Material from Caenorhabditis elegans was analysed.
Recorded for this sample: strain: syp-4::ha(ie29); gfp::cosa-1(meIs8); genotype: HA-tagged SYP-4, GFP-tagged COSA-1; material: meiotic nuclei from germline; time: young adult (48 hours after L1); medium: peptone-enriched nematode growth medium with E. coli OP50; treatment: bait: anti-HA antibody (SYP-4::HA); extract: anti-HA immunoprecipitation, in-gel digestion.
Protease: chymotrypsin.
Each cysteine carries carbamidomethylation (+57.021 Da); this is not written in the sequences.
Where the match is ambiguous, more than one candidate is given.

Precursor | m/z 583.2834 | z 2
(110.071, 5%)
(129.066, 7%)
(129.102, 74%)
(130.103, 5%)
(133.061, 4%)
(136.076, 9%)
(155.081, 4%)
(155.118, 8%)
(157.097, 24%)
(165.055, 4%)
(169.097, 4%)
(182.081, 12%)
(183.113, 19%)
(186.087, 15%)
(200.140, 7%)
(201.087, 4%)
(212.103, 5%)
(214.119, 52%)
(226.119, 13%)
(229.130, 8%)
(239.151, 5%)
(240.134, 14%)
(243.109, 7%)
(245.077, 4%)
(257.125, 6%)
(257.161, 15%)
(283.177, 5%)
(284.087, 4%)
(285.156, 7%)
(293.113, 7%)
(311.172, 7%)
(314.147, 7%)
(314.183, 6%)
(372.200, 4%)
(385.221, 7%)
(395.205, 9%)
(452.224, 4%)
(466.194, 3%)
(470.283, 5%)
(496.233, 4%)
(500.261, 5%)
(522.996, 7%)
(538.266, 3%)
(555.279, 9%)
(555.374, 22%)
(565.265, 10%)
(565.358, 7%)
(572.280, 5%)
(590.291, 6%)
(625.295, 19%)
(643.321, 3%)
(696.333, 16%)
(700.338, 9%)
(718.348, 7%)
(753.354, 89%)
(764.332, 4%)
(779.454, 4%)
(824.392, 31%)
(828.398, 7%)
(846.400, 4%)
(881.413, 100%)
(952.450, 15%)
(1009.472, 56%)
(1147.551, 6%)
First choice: GVGAGAGASRAEY (prob. 0.99)
Mods: none
Formula: C48H76N16O18
Protein: Endo/exonuclease/phosphatase domain-containing protein (CELE_T08B6.4, O44527)
Interpreted peaks: int GA = 129.066, a2 = 129.102, Y immonium = 136.076, b2 = 157.097, y1 = 182.081, int GAG = 186.087, int AE = 201.087, b3 = 214.119, int GAGA = 257.125, a4 = 257.161, b4 = 285.156, y2-H2O = 293.113, int GASR = 372.200, b6-H2O = 395.205, b7-H2O = 452.224, y11-H2O 2+ = 496.233, y4 = 538.266, y5 = 625.295, y6 = 696.333, y7 = 753.354, y8 = 824.392, y9 = 881.413, y10 = 952.450, y11 = 1009.472